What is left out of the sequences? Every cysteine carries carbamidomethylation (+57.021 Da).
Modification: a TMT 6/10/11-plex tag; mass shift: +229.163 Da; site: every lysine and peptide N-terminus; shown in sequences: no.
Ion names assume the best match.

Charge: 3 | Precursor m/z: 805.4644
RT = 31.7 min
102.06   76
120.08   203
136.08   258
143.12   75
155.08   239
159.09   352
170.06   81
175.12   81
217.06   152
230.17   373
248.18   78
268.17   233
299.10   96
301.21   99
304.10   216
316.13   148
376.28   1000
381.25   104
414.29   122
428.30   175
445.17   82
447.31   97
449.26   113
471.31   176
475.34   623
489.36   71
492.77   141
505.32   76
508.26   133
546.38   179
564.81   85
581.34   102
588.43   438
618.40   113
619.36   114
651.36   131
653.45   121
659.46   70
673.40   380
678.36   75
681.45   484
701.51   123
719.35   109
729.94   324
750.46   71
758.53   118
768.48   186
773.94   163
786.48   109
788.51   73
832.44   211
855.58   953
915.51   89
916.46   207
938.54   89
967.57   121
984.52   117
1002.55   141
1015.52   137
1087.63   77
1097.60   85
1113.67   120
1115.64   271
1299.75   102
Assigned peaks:
y1	376.28
y2	475.34
y3	588.43
y4	701.51
y5	758.53
y6	855.58
y6++	428.30
y8	1113.67
y9	1299.75
b1	301.21
b2	414.29
b3	471.31
b5	681.45
b6	768.48
b7	915.51
b8	1002.55
b9	1115.64
b6-H2O	750.46
a5	653.45
a9	1087.63
int(GP)	155.08
int(LGP)	268.17
int(WE)	316.13
int(LGPI)	381.25
int(WEE)	445.17
imm. E	102.06
imm. W	159.09
tag ion	230.17
Candidates, best first:
1. ALGPISM(ox)SIWEEPGLLVK	near certain, 99%
Monoisotopic mass: 2413.3697 Da | Mass error: +0.7 ppm | Bond coverage: 15 of 17 | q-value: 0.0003 | Precursor neutral mass: 2413.371 Da

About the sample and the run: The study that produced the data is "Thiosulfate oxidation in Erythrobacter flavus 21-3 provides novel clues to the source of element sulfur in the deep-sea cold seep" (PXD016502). The specimen is from Qipengyuania flava. Sample conditions: strain: 21-3; genome: CP032228; material: cells; genotype: wild type; medium: 2216E marine broth in artificial seawater. enzyme=trypsin. Precursors were fragmented using HCD; instrument: Q Exactive Plus.